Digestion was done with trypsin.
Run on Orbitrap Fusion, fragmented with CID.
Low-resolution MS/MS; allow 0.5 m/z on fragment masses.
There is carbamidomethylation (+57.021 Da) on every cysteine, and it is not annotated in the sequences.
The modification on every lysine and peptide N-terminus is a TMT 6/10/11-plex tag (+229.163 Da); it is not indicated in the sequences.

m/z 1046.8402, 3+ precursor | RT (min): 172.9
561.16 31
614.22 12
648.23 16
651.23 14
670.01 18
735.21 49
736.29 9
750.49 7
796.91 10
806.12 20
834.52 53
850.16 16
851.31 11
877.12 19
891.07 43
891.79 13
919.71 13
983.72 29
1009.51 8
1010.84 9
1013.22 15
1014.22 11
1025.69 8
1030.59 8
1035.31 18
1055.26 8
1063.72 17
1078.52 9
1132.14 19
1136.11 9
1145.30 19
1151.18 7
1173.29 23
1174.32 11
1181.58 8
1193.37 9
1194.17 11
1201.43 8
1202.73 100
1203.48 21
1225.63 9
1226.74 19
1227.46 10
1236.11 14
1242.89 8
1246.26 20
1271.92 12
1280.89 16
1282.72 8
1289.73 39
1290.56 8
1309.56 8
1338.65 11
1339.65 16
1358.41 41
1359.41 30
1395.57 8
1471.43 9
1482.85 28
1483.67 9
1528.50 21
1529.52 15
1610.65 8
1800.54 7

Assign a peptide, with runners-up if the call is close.
RLDLTYSFLGSQGIGQCYDSSPCER
Certainty: very likely, 90%
Also possible: none

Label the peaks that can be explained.
561.16 [y4], 614.22 [b3], 648.23 [y5], 651.23 [y10²⁺], 670.01 [b9²⁺], 735.21 [y6], 796.91 [b12-H2O²⁺], 806.12 [b12²⁺], 834.52 [b13²⁺], 850.16 [y7], 851.31 [y7 13C], 891.07 [b14²⁺], 891.79 [y16-H2O²⁺], 919.71 [b15²⁺], 983.72 [b16²⁺], 1013.22 [y8], 1014.22 [y8 13C], 1063.72 [b17²⁺], 1078.52 [b7], 1136.11 [b18-H2O²⁺], 1145.30 [b18²⁺], 1173.29 [y9], 1174.32 [y9 13C], 1202.73 [b19²⁺], 1225.63 [b8], 1246.26 [b20²⁺], 1289.73 [b21²⁺], 1338.65 [b9], 1358.41 [y11], 1359.41 [y11 13C], 1395.57 [b10], 1471.43 [y12], 1482.85 [b24²⁺ or b11], 1528.50 [y13], 1529.52 [y13 13C], 1610.65 [b12], 1800.54 [y16]

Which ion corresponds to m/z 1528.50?
m/z 1528.50 is assigned as y13, that is, the last 13 residues (GIGQCYDSSPCER), charge 1+.

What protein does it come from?
Basement membrane-specific heparan sulfate proteoglycan core protein (HSPG2, P98160), residues 4086 to 4110.

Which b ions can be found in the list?
b3, b7, b8, b9, b10, b12, b13, b14, b15, b16, b17, b18, b19, b20 and b21.